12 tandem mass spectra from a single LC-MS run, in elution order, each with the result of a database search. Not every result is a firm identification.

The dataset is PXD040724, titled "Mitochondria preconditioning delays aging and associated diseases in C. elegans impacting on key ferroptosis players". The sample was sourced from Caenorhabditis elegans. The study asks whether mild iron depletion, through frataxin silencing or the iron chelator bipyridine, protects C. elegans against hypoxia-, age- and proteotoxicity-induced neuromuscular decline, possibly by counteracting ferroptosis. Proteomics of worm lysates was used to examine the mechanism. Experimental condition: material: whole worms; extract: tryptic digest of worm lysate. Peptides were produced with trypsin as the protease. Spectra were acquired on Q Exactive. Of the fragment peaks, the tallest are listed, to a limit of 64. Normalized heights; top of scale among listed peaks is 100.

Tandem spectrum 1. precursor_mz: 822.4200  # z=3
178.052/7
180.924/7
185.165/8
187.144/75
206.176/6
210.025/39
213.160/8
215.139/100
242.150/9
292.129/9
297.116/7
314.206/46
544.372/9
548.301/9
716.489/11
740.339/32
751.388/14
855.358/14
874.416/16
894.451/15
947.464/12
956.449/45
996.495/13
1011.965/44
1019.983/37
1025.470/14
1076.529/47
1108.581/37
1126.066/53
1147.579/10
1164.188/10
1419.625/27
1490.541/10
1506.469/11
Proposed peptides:
- TLVIQYTVKHEQGIDC[Carbamidomethyl]GGGYVK - 0.90
Calculated monoisotopic mass: 2464.2420 Da | Mass error: -1.6 ppm | Cleavages seen: 8 of 21 | Residues the ladder does not order: T1-L2, Q5-Y6, T7-K9, H10-Q12, G13-I14, C16-K22
Assigned peaks: {"LV-28 internal": 185.165, "a2": 187.144, "LV internal": 213.160, "b2": 215.139, "IQ internal": 242.150, "QY internal": 292.129, "b3": 314.206, "y7": 740.339, "y8": 855.358, "y16(2+)": 874.416, "y18(2+)": 1019.983, "y10": 1025.470, "y19(2+)": 1076.529, "y20(2+)": 1126.066, "y13": 1419.625}

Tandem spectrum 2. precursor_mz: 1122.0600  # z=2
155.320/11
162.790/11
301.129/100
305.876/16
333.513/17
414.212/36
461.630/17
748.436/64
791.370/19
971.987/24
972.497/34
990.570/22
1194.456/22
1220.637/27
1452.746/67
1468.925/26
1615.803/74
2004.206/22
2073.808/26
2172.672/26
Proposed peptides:
- YHIDVYTMTENKPVTIYR - 0.90
Calculated monoisotopic mass: 2242.1092 Da | Mass error: -1.7 ppm | Cleavages seen: 6 of 17 | Residues the ladder does not order: Y1-H2, D4-V5, T7-E10, N11-K12, P13-R18
Assigned peaks: {"b2": 301.129, "b3": 414.212, "y6": 748.436, "b6": 791.370, "y8": 990.570, "y12": 1452.746, "y13": 1615.803}

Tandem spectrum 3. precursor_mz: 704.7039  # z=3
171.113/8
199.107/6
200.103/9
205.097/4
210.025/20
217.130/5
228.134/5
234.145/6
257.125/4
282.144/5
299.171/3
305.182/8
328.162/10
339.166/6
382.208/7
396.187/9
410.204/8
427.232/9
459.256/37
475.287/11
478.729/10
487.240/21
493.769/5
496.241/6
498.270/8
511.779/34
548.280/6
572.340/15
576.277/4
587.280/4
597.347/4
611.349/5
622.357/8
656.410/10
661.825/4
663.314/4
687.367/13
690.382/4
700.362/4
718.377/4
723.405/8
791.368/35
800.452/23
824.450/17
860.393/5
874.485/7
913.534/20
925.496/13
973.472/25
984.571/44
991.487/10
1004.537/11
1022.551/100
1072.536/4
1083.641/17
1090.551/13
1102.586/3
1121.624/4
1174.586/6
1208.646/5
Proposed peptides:
- FGAKGDSQLSVPTTTFGIASK - 0.99
Calculated monoisotopic mass: 2111.0899 Da | Mass error: -0.0 ppm | Cleavages seen: 14 of 20 | Residues the ladder does not order: F1-G2, A3-D6, G17-I18, S20-K21
Assigned peaks: {"GI internal": 171.113, "PT internal": 199.107, "b2": 205.097, "y2": 234.145, "y3": 305.182, "b8(2+)": 396.187, "y5": 475.287, "b10-18(2+)": 487.240, "b10(2+)": 496.241, "y10(2+)": 511.779, "a6": 548.280, "b6": 576.277, "y6": 622.357, "b7": 663.314, "y7": 723.405, "b8": 791.368, "y8": 824.450, "y9": 925.496, "b10-18": 973.472, "b10": 991.487, "y10-18": 1004.537, "y10": 1022.551, "b11-18": 1072.536, "b11": 1090.551, "y11": 1121.624, "y12": 1208.646}

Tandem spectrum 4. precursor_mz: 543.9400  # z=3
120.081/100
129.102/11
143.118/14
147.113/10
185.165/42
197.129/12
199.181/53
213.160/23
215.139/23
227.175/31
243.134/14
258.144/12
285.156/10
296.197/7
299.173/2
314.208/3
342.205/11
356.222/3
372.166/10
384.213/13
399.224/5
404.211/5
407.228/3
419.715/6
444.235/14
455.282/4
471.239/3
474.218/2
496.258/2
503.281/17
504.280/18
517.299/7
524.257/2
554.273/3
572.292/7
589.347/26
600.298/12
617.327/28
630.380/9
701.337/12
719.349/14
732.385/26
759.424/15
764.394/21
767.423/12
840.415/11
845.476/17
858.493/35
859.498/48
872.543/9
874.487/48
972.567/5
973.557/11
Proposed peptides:
- YAHVTFFFNGGLEK - 0.99
Calculated monoisotopic mass: 1628.7987 Da | Mass error: -0.3 ppm | Cleavages seen: 8 of 13 | Residues the ladder does not order: Y1-H3, G10-E13
Assigned peaks: {"immonium F": 120.081, "y1-18": 129.102, "y1": 147.113, "y2-18": 258.144, "b3": 372.166, "b4": 471.239, "y5": 503.281, "b5-18": 554.273, "b5": 572.292, "y6-17": 600.298, "y6": 617.327, "b6-18": 701.337, "b6": 719.349, "y7": 764.394}

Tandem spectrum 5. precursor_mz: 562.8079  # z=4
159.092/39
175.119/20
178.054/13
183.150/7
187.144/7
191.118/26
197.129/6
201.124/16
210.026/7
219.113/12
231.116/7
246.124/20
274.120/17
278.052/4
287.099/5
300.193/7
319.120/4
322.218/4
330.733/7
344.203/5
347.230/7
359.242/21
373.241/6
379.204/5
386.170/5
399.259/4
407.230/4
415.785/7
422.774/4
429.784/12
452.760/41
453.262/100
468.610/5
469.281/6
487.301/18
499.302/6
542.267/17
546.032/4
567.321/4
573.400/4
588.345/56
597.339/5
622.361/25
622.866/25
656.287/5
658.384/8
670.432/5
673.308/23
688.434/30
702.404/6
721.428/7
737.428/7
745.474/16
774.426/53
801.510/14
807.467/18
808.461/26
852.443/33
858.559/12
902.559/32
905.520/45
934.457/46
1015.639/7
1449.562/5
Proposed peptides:
- HKLPVIGIVGNDAC[Carbamidomethyl]WTQIAR - 0.90
Calculated monoisotopic mass: 2247.1946 Da | Mass error: +3.5 ppm | Cleavages seen: 9 of 19 | Residues the ladder does not order: H1-G7, V9-D12, I18-A19
Assigned peaks: {"immonium W": 159.092, "y1": 175.119, "GND internal": 287.099, "y3": 359.242, "b7(2+)": 373.241, "y6-17(2+)": 379.204, "VGND internal": 386.170, "b8(2+)": 429.784, "y4": 487.301, "y5": 588.345, "b12(2+)": 622.361, "b12(2+) 13C": 622.866, "b7": 745.474, "y6": 774.426, "b8": 858.559, "y7": 934.457}

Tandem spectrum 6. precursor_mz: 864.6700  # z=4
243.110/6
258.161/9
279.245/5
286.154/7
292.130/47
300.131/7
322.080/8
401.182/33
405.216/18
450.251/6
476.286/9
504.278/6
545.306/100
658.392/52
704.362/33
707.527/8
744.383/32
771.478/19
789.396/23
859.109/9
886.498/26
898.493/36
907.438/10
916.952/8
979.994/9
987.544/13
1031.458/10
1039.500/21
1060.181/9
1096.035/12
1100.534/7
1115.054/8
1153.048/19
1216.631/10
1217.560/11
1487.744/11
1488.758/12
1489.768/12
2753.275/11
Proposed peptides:
- GYALVEYETQKEANEAIDQSNDTDLLGQNVK - 0.90
Calculated monoisotopic mass: 3454.6376 Da | Mass error: +3.8 ppm | Cleavages seen: 9 of 30 | Residues the ladder does not order: G1-A3, E6-S20, N21-D22, G27-K31
Assigned peaks: {"QN internal": 243.110, "b3": 292.130, "GQN internal": 300.131, "b4": 405.216, "a5": 476.286, "b5": 504.278, "y5": 545.306, "y6": 658.392, "y7": 771.478, "y8": 886.498, "y9": 987.544, "y11": 1216.631}

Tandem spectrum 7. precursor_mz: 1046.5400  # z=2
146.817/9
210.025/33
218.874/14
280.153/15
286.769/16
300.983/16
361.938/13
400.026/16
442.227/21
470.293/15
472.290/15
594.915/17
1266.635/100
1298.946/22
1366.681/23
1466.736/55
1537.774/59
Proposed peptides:
- IAEQIATVC[Carbamidomethyl]ATLGEYPSLR - 0.90
Calculated monoisotopic mass: 2091.0670 Da | Mass error: -0.8 ppm | Cleavages seen: 4 of 18 | Residues the ladder does not order: I1-Q4, T7-Y15, P16-R19
Assigned peaks: {"b4": 442.227, "y4": 472.290, "y13": 1466.736, "y14": 1537.774}

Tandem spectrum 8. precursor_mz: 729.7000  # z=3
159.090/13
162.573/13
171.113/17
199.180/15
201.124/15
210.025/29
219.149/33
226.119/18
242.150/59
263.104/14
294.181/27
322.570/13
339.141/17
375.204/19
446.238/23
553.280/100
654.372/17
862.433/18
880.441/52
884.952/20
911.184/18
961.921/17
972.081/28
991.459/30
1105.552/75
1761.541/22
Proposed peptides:
- FVQALFDFNPQESGELAFK - 0.90
Calculated monoisotopic mass: 2186.0684 Da | Mass error: +4.5 ppm | Cleavages seen: 5 of 18 | Residues the ladder does not order: F1-Q3, L5-N9, P10-Q11, E12-A17, F18-K19
Assigned peaks: {"a2": 219.149, "PQ internal": 226.119, "FD internal": 263.104, "y2": 294.181, "b3": 375.204, "b4": 446.238, "y10(2+)": 553.280, "y8-18": 862.433, "y8": 880.441, "y10": 1105.552}

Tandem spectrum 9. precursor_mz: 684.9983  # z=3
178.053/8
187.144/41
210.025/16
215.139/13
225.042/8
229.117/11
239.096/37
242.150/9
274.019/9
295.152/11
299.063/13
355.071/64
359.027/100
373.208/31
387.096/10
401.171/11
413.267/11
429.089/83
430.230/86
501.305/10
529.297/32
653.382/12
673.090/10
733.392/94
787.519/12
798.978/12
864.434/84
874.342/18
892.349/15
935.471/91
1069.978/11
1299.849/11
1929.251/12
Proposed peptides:
- TIEC[Carbamidomethyl]DLC[Carbamidomethyl]ILAMGFVGPEK - 0.90
Calculated monoisotopic mass: 2051.9730 Da | Mass error: +0.0 ppm | Cleavages seen: 8 of 17 | Residues the ladder does not order: T1-I2, E3-C7, G12-F13, P16-K18
Assigned peaks: {"a2": 187.144, "b2": 215.139, "DL internal": 229.117, "y3": 373.208, "y4": 430.230, "y5": 529.297, "y7": 733.392, "y8": 864.434, "b7-18": 874.342, "b7": 892.349, "y9": 935.471}

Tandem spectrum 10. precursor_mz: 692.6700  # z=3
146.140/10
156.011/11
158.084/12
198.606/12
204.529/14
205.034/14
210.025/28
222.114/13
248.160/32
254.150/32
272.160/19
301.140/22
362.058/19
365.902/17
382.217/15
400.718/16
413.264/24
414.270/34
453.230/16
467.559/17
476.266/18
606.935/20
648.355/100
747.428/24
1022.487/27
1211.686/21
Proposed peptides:
- ASLLFDYMIDC[Carbamidomethyl]VATIDTK - 0.90
Calculated monoisotopic mass: 2074.9955 Da | Mass error: -3.5 ppm | Cleavages seen: 6 of 17 | Residues the ladder does not order: A1-L3, L4-I9, D10-C11, A13-T14, I15-D16, T17-K18
Assigned peaks: {"y2": 248.160, "b3-18": 254.150, "b3": 272.160, "y4": 476.266, "y6": 648.355, "y7": 747.428, "y9": 1022.487}

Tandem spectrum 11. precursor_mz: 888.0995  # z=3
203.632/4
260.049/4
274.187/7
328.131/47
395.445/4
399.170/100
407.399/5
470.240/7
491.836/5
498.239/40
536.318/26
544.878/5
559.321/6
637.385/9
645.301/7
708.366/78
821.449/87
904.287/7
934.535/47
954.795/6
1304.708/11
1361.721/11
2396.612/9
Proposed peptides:
- C[Carbamidomethyl]ALAVFSM[Oxidation]GSGGFGPSWILGDTFIR - 0.90
Calculated monoisotopic mass: 2661.2720 Da | Mass error: +1.8 ppm | Cleavages seen: 6 of 24 | Residues the ladder does not order: C1-F13, P15-W17, G20-D21, T22-R25
Assigned peaks: {"y4": 536.318, "y6": 708.366, "y7": 821.449, "y8": 934.535, "y11": 1304.708, "y12": 1361.721}

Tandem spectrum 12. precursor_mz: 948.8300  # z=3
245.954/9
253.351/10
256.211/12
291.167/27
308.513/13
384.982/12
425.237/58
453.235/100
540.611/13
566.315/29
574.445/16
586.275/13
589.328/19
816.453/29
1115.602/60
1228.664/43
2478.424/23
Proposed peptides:
- QLDILADETLEEFVIDAIQVNAISGK - 0.60
Assigned peaks: {"y3": 291.167, "b4-17": 453.235, "b5-17": 566.315, "y6": 589.328, "y8": 816.453, "y11": 1115.602}